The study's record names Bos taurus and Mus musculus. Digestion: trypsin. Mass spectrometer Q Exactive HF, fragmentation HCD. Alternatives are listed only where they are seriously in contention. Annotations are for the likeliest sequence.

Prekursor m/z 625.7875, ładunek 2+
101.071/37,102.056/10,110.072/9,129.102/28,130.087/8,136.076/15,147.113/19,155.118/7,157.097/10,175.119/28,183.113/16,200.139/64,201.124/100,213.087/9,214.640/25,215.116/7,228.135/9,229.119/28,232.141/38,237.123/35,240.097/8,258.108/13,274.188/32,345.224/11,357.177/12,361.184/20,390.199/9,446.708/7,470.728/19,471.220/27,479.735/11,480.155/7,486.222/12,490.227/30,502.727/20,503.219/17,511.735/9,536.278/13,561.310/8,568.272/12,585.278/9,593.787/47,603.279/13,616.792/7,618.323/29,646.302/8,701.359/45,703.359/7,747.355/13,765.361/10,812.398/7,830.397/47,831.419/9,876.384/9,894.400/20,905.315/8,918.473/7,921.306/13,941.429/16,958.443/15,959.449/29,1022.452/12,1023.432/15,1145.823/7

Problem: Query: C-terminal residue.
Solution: R (arginine).

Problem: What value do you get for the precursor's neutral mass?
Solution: Mass (neutral) 1249.560 Da, computed as (m/z − 1.00728) × 2.

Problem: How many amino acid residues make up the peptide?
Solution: Number of residues: 10.

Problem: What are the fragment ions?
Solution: 175.119 y1 +R, 232.141 y2 +G, 361.184 y3 +E, 490.227 y4 +E, 618.323 y5 +K, 765.361 y6 +M(ox), 894.400 y7 +E, 1022.452 y8 +Q, 511.735 y8(2+), 568.272 y9(2+) +L, 229.119 b2 +DL, 357.177 b3 +Q, 486.222 b4 +E, 215.116 y2-NH3, 701.359 y6-CH4SO, 747.355 y6-H2O, 830.397 y7-CH4SO, 876.384 y7-H2O, 479.735 y8-CH4SO(2+), 502.727 y8-H2O(2+), 503.219 y8-NH3(2+), 536.278 y9-CH4SO(2+), 201.124 a2, 593.787 parent-CH4SO(2+), 616.792 parent-H2O(2+), 101.071 Q immonium, 102.056 E immonium

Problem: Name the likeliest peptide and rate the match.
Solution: DLQEM(ox)KEEGR (confidence 99%)

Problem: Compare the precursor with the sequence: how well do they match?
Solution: By calculation the m/z is 625.7877, which means an error of -0.3 ppm.

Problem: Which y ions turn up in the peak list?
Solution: y1, y2, y3, y4, y5, y6, y7, y8 and y9.

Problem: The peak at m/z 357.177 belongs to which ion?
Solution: mz=357.177; ion=b3; description=the first 3 residues (DLQ), charge 1+